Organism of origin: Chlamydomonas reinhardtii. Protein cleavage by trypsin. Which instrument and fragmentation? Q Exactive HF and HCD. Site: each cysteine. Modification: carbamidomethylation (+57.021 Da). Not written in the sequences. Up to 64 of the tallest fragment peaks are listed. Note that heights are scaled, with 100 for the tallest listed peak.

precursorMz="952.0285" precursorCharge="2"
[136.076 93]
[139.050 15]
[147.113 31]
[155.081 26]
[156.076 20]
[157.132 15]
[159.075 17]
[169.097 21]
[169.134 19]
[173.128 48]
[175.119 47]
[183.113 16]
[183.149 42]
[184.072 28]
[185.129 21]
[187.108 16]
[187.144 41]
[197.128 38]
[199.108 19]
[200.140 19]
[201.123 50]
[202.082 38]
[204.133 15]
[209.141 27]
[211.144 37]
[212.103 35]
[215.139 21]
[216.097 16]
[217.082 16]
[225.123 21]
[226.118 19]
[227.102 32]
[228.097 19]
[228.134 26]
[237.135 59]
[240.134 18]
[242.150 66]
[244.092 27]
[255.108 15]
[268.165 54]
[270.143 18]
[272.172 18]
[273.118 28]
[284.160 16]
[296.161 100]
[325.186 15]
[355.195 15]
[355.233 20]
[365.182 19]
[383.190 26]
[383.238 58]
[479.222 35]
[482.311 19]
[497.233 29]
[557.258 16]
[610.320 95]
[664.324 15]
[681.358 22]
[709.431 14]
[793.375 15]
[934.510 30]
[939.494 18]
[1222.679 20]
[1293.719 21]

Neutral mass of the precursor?
1902.042 Da; that is (m/z − 1.00728) times 2.

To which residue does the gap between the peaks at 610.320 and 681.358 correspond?
The observed gap, 71.038, agrees with the residue mass of alanine (A), 71.037.

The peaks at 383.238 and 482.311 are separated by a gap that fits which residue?
The gap is 99.073, which matches valine (V), residue mass 99.068.

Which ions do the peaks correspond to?
147.113 [y1], 383.238 [y3], 482.311 [y4], 709.431 [y6], 939.494 [y8], 1222.679 [y11], 1293.719 [y12], 225.123 [b2], 296.161 [b3], 383.190 [b4], 497.233 [b5], 610.320 [b6], 681.358 [b7], 365.182 [b4-H2O], 479.222 [b5-H2O], 664.324 [b7-NH3], 197.128 [a2], 268.165 [a3], 355.195 [a4], 255.108 [internal ASN-H2O], 273.118 [internal ASN], 355.233 [internal AALV]

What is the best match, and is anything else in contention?
(pyro)-QLASNIAALVDDLNVHVK
How sure: 99%